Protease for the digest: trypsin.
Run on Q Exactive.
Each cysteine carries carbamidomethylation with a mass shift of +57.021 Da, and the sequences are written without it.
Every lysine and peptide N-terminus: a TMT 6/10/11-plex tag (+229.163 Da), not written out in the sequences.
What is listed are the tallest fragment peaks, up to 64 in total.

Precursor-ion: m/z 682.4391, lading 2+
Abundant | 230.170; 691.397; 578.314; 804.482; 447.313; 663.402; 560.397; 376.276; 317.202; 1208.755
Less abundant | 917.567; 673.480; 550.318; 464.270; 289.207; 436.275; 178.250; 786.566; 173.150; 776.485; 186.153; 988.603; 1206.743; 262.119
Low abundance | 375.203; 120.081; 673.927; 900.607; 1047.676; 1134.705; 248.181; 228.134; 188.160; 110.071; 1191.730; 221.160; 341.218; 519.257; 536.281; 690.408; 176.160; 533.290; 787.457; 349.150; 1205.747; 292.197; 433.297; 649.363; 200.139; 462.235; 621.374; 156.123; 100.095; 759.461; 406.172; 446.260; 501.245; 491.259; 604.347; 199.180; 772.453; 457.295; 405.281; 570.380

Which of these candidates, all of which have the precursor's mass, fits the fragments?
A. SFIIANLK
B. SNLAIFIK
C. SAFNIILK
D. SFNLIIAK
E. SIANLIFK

(D)
b and y ions with a match: 6 for A, 4 for B, 5 for C, 14 for D and 4 for E.

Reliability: near certain
Peak identities:
* 120.08 = Imm-F
* 200.14 = int. NL-CO
* 228.13 = int. NL
* 230.17 = tag ion
* 262.12 = int. FN
* 289.21 = a(1)
* 317.20 = b(1)
* 341.22 = int. NLI
* 375.20 = int. FNL
* 376.28 = y(1)
* 436.28 = a(2)
* 446.26 = b(2)-H2O
* 447.31 = y(2)
* 464.27 = b(2)
* 550.32 = a(3)
* 560.40 = y(3)
* 578.31 = b(3)
* 663.40 = a(4)
* 673.48 = y(4)
* 673.93 = p-NH3++
* 691.40 = b(4)
* 776.49 = a(5)
* 786.57 = y(5)
* 787.46 = b(5)-NH3
* 804.48 = b(5)
* 900.61 = y(6)
* 917.57 = b(6)
* 988.60 = b(7)
* 1047.68 = y(7)